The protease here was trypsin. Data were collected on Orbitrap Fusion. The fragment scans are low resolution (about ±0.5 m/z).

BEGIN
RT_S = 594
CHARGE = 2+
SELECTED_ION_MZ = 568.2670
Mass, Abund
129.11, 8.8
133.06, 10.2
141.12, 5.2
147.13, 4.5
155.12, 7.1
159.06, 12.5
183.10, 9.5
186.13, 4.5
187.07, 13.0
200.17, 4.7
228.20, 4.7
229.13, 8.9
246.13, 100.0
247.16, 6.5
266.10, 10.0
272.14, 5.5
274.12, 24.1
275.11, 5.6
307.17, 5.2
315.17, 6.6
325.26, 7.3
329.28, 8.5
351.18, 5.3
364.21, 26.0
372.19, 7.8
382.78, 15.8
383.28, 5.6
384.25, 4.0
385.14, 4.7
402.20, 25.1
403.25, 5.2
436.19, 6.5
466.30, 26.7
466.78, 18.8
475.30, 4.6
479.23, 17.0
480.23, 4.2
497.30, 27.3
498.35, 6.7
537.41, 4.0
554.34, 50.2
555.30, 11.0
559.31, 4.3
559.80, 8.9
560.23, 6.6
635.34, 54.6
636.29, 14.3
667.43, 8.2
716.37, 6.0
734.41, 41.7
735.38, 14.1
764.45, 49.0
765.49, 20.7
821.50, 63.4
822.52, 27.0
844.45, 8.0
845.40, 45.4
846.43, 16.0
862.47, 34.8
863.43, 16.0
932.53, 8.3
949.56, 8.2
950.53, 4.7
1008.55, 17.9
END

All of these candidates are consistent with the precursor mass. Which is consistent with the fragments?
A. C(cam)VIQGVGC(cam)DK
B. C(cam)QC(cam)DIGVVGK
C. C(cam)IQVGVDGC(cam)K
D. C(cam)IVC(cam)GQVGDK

Which one? C, C(cam)IQVGVDGC(cam)K.

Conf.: 99%
Peak assignments:
* 147.13 = y1
* 307.17 = y2
* 364.21 = y3
* 479.23 = y4
* 635.34 = y6
* 734.41 = y7
* 862.47 = y8
* 274.12 = b2
* 402.20 = b3
* 129.11 = y1-H2O
* 560.23 = y5-H2O
* 716.37 = y7-H2O
* 844.45 = y8-H2O
* 845.40 = y8-NH3
* 385.14 = b3-NH3
* 133.06 = a1
* 246.13 = a2
* 559.31 = prec-H2O^2+
* 403.25 = b3 13C
* 480.23 = y4 13C
* 636.29 = y6 13C
* 735.38 = y7 13C
* 846.43 = y8-NH3 13C
* 863.43 = y8 13C